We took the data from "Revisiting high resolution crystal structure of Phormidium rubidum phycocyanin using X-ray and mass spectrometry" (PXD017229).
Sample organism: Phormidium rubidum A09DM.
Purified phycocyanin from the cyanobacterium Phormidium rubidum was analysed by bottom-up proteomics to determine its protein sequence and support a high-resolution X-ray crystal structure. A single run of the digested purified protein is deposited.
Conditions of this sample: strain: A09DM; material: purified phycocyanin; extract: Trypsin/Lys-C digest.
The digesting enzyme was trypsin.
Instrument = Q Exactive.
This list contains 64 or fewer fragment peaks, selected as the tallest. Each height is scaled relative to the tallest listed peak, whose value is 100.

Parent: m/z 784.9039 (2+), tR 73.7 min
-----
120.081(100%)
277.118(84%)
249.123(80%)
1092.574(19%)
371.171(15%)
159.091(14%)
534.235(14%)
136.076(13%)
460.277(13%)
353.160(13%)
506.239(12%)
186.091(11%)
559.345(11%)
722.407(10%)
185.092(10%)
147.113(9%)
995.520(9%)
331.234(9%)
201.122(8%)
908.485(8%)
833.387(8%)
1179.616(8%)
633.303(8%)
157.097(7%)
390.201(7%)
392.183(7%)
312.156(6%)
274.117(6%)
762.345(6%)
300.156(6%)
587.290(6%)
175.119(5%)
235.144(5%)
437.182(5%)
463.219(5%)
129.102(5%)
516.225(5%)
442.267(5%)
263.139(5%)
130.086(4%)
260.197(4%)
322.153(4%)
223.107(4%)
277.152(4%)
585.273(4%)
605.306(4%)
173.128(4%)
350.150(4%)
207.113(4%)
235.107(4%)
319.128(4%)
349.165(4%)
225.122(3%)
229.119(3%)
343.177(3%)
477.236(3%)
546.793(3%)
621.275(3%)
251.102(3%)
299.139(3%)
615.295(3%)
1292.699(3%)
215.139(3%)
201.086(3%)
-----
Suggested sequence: FELSPSWYVEALK (0.99)
Chemical formula: C76H109N15O21; Calculated mass: 1567.7922 Da; Measured neutral mass: 1567.793 Da
Assignments:
imm(F): 120.081
y1-H2O+: 129.102
y1-NH3+: 130.086
imm(Y): 136.076
y1+: 147.113
SP-CO internal: 157.097
imm(W): 159.091
LS-CO internal: 173.128
SP internal: 185.092
EA internal: 201.086
LS internal: 201.122
VE internal: 229.119
YV-CO internal: 235.144
a2+: 249.123
y2+: 260.197
YV internal: 263.139
SW internal: 274.117
b2+: 277.118
VEA internal: 300.156
WY-CO internal: 322.153
y3+: 331.234
WY internal: 350.150
PSW-H2O internal: 353.160
PSW internal: 371.171
b3+: 390.201
YVE internal: 392.183
SWY internal: 437.182
y4-H2O+: 442.267
y4+: 460.277
YVEA internal: 463.219
b4+: 477.236
PSWY internal: 534.235
y9++: 546.793
y5+: 559.345
PSWYV internal: 633.303
y6+: 722.407
PSWYVE internal: 762.345
y7+: 908.485
y8+: 995.520
y9+: 1092.574
y10+: 1179.616
y11+: 1292.699